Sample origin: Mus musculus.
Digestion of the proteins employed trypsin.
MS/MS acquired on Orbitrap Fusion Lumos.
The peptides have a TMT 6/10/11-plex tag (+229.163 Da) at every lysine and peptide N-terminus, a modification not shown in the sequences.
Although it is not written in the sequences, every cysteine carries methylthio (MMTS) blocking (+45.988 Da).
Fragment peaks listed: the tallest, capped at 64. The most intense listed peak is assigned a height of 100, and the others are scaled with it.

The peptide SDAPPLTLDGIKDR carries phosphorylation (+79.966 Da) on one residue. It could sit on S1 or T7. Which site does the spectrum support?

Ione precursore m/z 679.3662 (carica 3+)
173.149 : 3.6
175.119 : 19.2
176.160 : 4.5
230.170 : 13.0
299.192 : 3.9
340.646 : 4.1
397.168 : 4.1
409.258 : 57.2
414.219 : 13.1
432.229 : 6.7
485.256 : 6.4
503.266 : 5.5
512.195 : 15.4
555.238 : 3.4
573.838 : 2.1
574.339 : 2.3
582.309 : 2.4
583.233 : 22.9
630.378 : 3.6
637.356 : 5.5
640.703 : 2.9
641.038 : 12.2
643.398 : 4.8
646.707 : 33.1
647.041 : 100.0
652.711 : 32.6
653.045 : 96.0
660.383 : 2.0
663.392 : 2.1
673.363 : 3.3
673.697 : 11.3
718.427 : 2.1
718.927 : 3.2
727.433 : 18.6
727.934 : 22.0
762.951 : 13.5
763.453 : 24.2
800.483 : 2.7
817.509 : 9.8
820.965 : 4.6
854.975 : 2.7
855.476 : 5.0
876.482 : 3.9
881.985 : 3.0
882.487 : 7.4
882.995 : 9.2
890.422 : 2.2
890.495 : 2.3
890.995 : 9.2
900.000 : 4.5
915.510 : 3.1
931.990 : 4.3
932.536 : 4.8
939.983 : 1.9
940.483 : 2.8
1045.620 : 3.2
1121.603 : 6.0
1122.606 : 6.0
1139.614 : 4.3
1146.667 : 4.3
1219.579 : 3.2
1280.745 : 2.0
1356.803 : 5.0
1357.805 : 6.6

Answer: S1 (S(+79.97)DAPPLTLDGIKDR). Compatible with b2 at 512.195, b3 at 583.233 and y11 2+ at 727.433: S1. Not compatible: T7.

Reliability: very high
Fragment annotation: 175.119 y1, 817.509 y5, 409.258 y5 2+, 932.536 y6, 1045.620 y7, 1146.667 y8, 573.838 y8 2+, 630.378 y9 2+, 1356.803 y10, 727.433 y11 2+, 762.951 y12 2+, 397.168 b1, 512.195 b2, 583.233 b3, 890.422 b6, 1219.579 b9, 800.483 y5-NH3, 915.510 y6-NH3, 718.427 y11-H2O 2+, 414.219 b2-H3PO4, 485.256 b3-H3PO4, 582.309 b4-H3PO4, 1121.603 b9-H3PO4, 555.238 a3, 646.707 parent-H3PO4 3+, 673.363 parent-H2O 3+, 637.356 internal PPLTLD, 643.398 internal DGIK, 230.170 cleaved tag, 574.339 y8 2+ isotope, 718.927 y11-H2O 2+ isotope, 727.934 y11 2+ isotope, 763.453 y12 2+ isotope, 1122.606 b9-H3PO4 isotope, 1357.805 y10 isotope